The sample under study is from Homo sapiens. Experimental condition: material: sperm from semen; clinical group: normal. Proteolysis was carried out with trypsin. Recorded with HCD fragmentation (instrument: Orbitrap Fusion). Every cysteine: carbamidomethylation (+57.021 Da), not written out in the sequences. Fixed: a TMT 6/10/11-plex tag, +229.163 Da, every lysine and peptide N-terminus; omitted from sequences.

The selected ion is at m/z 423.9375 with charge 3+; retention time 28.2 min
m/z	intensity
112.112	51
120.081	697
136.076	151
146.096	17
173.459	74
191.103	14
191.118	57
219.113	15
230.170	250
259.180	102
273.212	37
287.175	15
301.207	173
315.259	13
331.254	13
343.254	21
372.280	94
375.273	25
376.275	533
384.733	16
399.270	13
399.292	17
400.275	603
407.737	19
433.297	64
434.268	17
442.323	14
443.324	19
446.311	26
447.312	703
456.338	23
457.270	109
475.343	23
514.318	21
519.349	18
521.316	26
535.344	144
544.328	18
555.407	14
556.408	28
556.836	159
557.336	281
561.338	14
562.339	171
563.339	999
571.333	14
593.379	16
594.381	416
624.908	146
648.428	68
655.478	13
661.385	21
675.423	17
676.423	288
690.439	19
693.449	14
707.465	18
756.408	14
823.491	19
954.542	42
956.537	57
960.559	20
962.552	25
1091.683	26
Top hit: AVYIFAK, 99%
PTMs: only the fixed ones; Precursor error: +0.7 ppm; Matched intensity: 74%; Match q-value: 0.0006; Observed mass: 1268.791 Da; Order taken from the database: none
Ions assigned: F immonium at 120.081, Y immonium at 136.076, internal FA-CO at 191.118, internal FA at 219.113, whole tag at 230.170, a1 at 273.212, b1 at 301.207, a2 at 372.280, y1 at 376.275, b2 at 400.275, y2 at 447.312, a3 at 535.344, b3 at 563.339, y3 at 594.381, a4 at 648.428, b4 at 676.423, y4-NH3 at 690.439, y4 at 707.465, b5 at 823.491